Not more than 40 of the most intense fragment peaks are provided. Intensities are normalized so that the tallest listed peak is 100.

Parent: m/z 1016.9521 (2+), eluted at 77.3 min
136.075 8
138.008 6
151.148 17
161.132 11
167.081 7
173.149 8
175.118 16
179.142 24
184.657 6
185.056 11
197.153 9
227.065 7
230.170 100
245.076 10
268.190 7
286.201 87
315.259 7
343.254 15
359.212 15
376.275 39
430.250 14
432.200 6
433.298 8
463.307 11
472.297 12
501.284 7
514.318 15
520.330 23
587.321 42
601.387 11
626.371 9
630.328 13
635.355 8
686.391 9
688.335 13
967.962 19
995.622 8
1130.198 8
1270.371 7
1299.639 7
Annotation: 376.275 = y(1) +K(tmt); 433.298 = y(2) +G; 520.330 = y(3) +S; 635.355 = y(4) +D; 343.254 = b(1) +(tmt)-I; 472.297 = b(2) +E; 587.321 = b(3) +D; 686.391 = b(4) +V; 315.259 = a(1); 967.962 = parent-H3PO4++; 230.170 = whole tag
Peptide candidates:
* (tmt)-IEDVGS(ph)DEEDDSGK(tmt) 99%
Theoretical neutral mass: 2031.8927 Da; Error: -1.5 ppm; Share of listed intensity explained: 43%; Bonds covered: 8 of 13; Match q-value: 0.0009; Order taken from the database: G5-D10

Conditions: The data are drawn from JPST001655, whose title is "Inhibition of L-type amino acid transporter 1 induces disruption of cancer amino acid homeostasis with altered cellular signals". The origin of the sample is Homo sapiens. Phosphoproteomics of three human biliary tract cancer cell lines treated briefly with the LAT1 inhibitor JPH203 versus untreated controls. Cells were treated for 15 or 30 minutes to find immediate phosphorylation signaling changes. The sample: material: biliary tract cancer cells; strain: KKU-100; time: 15 min; extract: Fe(III)-IMAC phosphopeptide enrichment. Protease used: trypsin. Mass spectrometer: Q Exactive.